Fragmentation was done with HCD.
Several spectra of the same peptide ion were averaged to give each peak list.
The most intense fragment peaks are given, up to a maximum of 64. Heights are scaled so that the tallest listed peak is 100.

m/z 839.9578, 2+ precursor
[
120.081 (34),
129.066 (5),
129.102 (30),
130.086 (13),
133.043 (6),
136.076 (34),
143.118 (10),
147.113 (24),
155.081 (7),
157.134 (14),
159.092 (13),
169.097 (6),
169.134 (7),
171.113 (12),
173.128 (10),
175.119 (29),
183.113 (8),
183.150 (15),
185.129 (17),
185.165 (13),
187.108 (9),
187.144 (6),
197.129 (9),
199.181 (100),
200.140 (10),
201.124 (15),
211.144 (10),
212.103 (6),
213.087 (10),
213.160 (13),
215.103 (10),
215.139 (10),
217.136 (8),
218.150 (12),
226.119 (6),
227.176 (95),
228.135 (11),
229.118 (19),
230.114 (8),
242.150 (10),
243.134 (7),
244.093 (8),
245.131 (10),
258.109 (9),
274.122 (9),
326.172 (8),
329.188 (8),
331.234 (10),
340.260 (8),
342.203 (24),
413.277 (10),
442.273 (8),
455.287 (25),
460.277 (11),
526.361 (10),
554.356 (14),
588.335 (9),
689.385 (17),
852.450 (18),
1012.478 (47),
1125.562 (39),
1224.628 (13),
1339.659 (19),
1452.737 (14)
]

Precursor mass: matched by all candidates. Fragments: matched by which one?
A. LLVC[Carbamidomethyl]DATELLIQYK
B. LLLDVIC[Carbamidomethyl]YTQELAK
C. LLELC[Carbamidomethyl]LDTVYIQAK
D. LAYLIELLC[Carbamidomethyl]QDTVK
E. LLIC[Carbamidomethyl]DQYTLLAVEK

It is B, LLLDVIC[Carbamidomethyl]YTQELAK. Matched b and y ions by option: 3 for A, 16 for B, 4 for C, 2 for D and 5 for E.

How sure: very high, 99%
Identified fragments:
y1: 147.113
y2: 218.150
y3: 331.234
y4: 460.277
y5: 588.335
y6: 689.385
y7: 852.450
y8: 1012.478
y9: 1125.562
y10: 1224.628
y11: 1339.659
y12: 1452.737
b2: 227.176
b3: 340.260
b4: 455.287
b5: 554.356
y1-H2O: 129.102
y1-NH3: 130.086
y2-H2O: 200.140
y2-NH3: 201.124
y4-H2O: 442.273
a2: 199.181
a5: 526.361
int LA-CO: 157.134
int LA: 185.129
int VI-CO: 185.165
int DV-CO: 187.108
int TQ-H2O: 212.103
int VI: 213.160
int DV: 215.103
int EL-CO: 215.139
int LD: 229.118
int TQ: 230.114
int EL: 243.134
int QE: 258.109
int IC[Carbamidomethyl]: 274.122
int LLD: 342.203
C(cam) immonium: 133.043
Y immonium: 136.076